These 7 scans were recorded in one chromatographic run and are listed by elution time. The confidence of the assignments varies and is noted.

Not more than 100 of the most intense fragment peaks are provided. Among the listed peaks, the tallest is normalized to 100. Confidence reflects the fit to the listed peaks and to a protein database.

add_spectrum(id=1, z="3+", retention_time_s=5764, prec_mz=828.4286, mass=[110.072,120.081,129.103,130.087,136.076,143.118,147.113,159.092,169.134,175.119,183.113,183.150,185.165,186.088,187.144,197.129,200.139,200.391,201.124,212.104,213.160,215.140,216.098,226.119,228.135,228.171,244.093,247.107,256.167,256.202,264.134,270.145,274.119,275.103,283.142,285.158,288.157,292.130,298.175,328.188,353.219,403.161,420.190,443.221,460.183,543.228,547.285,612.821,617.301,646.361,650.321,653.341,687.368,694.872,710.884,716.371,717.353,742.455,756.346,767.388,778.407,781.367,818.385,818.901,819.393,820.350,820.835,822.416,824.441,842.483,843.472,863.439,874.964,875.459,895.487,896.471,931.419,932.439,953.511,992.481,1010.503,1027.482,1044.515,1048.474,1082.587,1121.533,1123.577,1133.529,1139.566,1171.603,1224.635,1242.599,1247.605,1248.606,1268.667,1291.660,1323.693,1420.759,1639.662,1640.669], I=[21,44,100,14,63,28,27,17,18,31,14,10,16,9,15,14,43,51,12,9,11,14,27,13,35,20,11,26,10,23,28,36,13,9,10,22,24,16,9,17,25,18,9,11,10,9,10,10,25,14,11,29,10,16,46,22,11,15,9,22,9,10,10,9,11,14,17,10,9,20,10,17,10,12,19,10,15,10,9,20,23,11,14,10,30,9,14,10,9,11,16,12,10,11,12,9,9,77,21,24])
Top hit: QYQGTGVTNIPVTLDKNPAFYR isolated at M+1, probability 98%
Theoretical neutral mass: 2481.2652 Da
Protein: Uncharacterized protein (GEV33_008631, A0A8J6LHW9)
Peak identities: 175.119 -> y1 +R | 653.341 -> y5 | 767.388 -> y6 +N | 895.487 -> y7 +K | 1010.503 -> y8 +D | 1123.577 -> y9 +L | 1224.635 -> y10 +T | 612.821 -> y10(2+) | 1323.693 -> y11 +V | 1420.759 -> y12 +P | 710.884 -> y12(2+) | 824.441 -> y14(2+) +NI | 874.964 -> y15(2+) +T | 292.130 -> b2 +QY | 420.190 -> b3 +Q | 992.481 -> y8-H2O | 274.119 -> b2-H2O | 275.103 -> b2-NH3 | 403.161 -> b3-NH3 | 460.183 -> b4-NH3 | 931.419 -> b9-H2O | 1044.515 -> b10-H2O | 264.134 -> a2 | 822.416 -> p-NH3(3+) | 216.098 -> internal-GTG | 283.142 -> internal-NPA | 298.175 -> internal-PVT | 120.081 -> imm(F) | 136.076 -> imm(Y) | 875.459 -> y15(2+) 13C

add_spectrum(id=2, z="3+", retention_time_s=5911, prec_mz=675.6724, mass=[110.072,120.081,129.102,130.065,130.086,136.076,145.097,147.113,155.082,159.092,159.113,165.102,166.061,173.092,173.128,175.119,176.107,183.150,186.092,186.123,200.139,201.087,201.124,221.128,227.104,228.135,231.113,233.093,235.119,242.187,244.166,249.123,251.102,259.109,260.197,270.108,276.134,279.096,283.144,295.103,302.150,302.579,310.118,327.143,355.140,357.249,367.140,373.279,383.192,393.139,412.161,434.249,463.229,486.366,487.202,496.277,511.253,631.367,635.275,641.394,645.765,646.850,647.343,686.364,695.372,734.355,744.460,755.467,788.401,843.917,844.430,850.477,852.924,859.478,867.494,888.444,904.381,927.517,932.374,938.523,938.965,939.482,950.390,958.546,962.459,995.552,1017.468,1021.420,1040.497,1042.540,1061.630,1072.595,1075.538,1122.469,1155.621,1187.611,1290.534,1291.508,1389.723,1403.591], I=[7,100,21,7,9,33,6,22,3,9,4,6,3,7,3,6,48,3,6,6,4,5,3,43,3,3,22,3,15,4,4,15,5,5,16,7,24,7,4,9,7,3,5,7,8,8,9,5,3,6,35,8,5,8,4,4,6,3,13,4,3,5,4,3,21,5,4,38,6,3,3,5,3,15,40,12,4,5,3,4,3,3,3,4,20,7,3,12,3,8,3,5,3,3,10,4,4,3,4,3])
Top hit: unassigned

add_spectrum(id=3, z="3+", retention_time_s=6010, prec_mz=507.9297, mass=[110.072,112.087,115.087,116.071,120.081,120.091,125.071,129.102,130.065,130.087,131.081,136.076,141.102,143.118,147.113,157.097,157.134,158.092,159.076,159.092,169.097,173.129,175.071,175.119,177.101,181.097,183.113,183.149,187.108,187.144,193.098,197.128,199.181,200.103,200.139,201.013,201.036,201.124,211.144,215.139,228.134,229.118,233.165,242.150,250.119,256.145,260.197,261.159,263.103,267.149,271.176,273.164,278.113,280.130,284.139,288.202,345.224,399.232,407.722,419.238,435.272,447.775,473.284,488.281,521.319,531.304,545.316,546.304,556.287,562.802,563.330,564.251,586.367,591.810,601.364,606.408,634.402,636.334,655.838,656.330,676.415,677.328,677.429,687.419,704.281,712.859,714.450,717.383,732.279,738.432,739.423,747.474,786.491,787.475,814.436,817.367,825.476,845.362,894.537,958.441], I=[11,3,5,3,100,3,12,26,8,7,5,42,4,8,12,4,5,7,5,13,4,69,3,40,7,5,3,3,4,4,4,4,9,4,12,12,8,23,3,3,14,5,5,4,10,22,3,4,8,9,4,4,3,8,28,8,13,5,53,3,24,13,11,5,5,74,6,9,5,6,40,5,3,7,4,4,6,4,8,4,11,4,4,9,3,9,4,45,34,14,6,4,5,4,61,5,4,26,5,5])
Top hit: DSDREELLQFLR isolated at M+1, probability 99%
Theoretical neutral mass: 1519.7631 Da
Peak identities: 175.119 -> y1 +R | 288.202 -> y2 +L | 435.272 -> y3 +F | 563.330 -> y4 +Q | 676.415 -> y5 +L | 732.279 -> b6 | 845.362 -> b7 +L | 958.441 -> b8 +L | 158.092 -> y1-NH3 | 271.176 -> y2-NH3 | 545.316 -> y4-H2O | 546.304 -> y4-NH3 | 175.071 -> a2 | 704.281 -> a6 | 817.367 -> a7 | 112.087 -> imm(R-NH3) | 120.081 -> imm(F)

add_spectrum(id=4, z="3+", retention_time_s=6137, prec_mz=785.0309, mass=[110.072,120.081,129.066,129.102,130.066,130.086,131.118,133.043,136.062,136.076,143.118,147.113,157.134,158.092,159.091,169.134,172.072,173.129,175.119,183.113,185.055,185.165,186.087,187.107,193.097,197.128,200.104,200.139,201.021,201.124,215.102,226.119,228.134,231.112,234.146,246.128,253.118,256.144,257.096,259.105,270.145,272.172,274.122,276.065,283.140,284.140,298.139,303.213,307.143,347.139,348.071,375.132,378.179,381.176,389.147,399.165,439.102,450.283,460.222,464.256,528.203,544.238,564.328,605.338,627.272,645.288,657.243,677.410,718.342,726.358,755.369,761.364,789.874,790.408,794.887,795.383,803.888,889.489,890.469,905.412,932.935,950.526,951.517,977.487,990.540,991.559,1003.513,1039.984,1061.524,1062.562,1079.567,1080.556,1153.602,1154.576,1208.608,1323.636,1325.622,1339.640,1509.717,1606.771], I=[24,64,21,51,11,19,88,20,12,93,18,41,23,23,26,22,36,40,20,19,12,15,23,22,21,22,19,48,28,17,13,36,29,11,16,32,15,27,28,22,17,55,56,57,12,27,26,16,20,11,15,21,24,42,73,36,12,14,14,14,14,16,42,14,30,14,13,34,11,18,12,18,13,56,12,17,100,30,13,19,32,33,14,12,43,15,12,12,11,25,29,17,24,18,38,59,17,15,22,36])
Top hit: LC(cam)DVSGNPWDEEC(cam)LLNFRK isolated at M+1, probability 99%
Theoretical neutral mass: 2351.0675 Da
Protein: Uncharacterized protein (GEV33_013483, A0A8J6H768)
Peak identities: 147.113 -> y1 +K | 303.213 -> y2 +R | 450.283 -> y3 +F | 564.328 -> y4 +N | 677.410 -> y5 +L | 950.526 -> y7 +C(cam)L | 1079.567 -> y8 +E | 1208.608 -> y9 +E | 1323.636 -> y10 +D | 1509.717 -> y11 +W | 755.369 -> y11(2+) | 1606.771 -> y12 +P | 803.888 -> y12(2+) | 932.935 -> y15(2+) +SGN | 1039.984 -> y17(2+) +DV | 274.122 -> b2 +LC(cam) | 389.147 -> b3 +D | 129.102 -> y1-H2O | 130.086 -> y1-NH3 | 794.887 -> y12-H2O(2+) | 246.128 -> a2 | 259.105 -> internal-SGN | 375.132 -> internal-C(cam)DV | 399.165 -> internal-PWD | 120.081 -> imm(F) | 133.043 -> imm(C(cam)) | 159.091 -> imm(W) | 795.383 -> y12-H2O(2+) 13C

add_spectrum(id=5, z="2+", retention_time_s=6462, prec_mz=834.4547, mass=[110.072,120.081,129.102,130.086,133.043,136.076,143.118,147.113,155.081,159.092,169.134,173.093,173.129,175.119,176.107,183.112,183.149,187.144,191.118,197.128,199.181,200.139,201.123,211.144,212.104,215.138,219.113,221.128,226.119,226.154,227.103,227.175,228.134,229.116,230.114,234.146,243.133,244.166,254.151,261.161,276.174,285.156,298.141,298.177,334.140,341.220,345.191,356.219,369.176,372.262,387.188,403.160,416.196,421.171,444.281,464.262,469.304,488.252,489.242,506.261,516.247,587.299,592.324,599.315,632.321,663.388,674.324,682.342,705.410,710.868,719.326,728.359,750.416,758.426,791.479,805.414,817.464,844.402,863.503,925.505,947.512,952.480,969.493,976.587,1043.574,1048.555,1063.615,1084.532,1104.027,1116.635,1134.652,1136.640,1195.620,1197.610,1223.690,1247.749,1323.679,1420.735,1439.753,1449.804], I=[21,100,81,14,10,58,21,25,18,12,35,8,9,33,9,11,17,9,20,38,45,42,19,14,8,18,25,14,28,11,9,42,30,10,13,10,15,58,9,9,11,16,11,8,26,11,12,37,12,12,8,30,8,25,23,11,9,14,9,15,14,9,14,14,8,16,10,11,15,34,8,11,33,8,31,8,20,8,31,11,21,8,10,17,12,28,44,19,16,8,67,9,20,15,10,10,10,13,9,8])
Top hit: ILEILDQLESHVEK isolated at M+2, probability 80%
Peak identities: 147.113 -> y1 +K | 599.315 -> y5 | 728.359 -> y6 +E | 969.493 -> y8 +QL | 1084.532 -> y9 +D | 1197.610 -> y10 +L | 1439.753 -> y12 +EI | 227.175 -> b2 +IL | 356.219 -> b3 +E | 469.304 -> b4 +I | 129.102 -> y1-H2O | 130.086 -> y1-NH3 | 952.480 -> y8-NH3 | 199.181 -> a2 | 110.072 -> imm(H)

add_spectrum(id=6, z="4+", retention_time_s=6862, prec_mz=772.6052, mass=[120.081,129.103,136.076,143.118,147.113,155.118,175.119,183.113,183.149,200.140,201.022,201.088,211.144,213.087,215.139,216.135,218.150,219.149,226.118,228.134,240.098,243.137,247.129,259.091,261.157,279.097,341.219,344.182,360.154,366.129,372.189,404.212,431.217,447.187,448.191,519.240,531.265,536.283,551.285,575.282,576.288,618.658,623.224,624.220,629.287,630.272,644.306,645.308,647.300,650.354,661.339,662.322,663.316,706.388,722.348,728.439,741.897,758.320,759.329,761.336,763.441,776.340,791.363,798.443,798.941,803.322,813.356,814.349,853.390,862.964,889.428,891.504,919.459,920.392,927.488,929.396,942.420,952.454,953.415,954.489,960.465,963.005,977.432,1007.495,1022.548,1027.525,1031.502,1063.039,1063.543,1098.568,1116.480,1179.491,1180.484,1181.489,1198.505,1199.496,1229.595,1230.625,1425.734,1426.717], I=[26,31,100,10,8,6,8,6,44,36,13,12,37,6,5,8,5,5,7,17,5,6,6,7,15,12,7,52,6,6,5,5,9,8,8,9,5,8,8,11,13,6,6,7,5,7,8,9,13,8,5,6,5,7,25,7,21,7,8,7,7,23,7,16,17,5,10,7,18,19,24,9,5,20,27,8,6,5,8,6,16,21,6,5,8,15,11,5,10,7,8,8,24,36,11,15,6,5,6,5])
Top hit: TSGGIFHDC(cam)AVHDIDMTLYVMGEYPTR isolated at M+2, probability 90%
Theoretical neutral mass: 3084.3780 Da
Protein: Oxidoreductase YrbE (GEV33_010010, A0A8J6HFN3)
Peak identities: 175.119 -> y1 +R | 536.283 -> y4 +YPT | 722.348 -> y6 +GE | 853.390 -> y7 +M | 952.454 -> y8 +V | 813.356 -> b15(2+) | 929.396 -> b17(2+) +MT | 920.392 -> b17-H2O(2+) | 120.081 -> imm(F) | 136.076 -> imm(Y)

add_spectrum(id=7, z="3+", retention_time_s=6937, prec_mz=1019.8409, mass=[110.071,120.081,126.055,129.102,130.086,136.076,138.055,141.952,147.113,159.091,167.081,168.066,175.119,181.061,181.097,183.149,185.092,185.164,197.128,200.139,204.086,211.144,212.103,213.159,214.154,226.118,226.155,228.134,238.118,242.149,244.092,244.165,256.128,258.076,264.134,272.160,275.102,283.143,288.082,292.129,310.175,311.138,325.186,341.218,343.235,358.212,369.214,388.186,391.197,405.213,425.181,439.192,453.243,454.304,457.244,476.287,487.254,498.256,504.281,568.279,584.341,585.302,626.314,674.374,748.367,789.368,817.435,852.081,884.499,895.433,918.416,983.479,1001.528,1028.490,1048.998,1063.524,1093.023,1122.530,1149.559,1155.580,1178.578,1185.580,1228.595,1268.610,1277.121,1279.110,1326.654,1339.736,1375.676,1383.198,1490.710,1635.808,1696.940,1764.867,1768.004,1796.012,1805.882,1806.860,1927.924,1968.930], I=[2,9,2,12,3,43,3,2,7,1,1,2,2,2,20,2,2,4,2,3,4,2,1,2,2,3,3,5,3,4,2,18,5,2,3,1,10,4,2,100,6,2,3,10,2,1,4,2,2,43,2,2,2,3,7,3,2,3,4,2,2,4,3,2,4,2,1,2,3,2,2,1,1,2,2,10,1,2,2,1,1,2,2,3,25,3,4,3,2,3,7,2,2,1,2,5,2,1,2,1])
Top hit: YQIVPSALEQYETSLRDPAFYQFYK isolated at M+1, probability 99%
Theoretical neutral mass: 3055.4967 Da
Peak identities: 147.113 -> y1 +K | 310.175 -> y2 +Y | 457.244 -> y3 +F | 585.302 -> y4 +Q | 748.367 -> y5 +Y | 895.433 -> y6 +F | 1063.524 -> y8 +PA | 1635.808 -> y13 | 1764.867 -> y14 +E | 1927.924 -> y15 +Y | 1028.490 -> y16(2+) +Q | 1093.023 -> y17(2+) +E | 1149.559 -> y18(2+) +L | 1228.595 -> y20(2+) +SA | 1277.121 -> y21(2+) +P | 1326.654 -> y22(2+) +V | 1383.198 -> y23(2+) +I | 292.129 -> b2 +YQ | 405.213 -> b3 +I | 504.281 -> b4 +V | 1001.528 -> b9 | 129.102 -> y1-H2O | 130.086 -> y1-NH3 | 568.279 -> y4-NH3 | 1268.610 -> y21-NH3(2+) | 275.102 -> b2-NH3 | 388.186 -> b3-NH3 | 487.254 -> b4-NH3 | 264.134 -> a2 | 476.287 -> a4 | 167.081 -> internal-PS-H2O | 185.092 -> internal-PS | 185.164 -> internal-IV-CO | 197.128 -> internal-VP | 213.159 -> internal-IV | 214.154 -> internal-QI-CO | 238.118 -> internal-PSA-H2O | 242.149 -> internal-QI | 256.128 -> internal-PSA | 272.160 -> internal-SAL | 283.143 -> internal-FY-CO | 311.138 -> internal-FY | 341.218 -> internal-QIV | 369.214 -> internal-PSAL | 498.256 -> internal-PSALE | 626.314 -> internal-PSALEQ | 120.081 -> imm(F) | 136.076 -> imm(Y)

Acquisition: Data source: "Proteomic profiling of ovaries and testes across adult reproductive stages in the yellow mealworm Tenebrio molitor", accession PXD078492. The sample material stems from Tenebrio molitor. Recorded for this sample: material: ovary; time: 1 days post-eclosion. Protease for the digest: trypsin. Instrument: Q Exactive HF (fragmentation by HCD).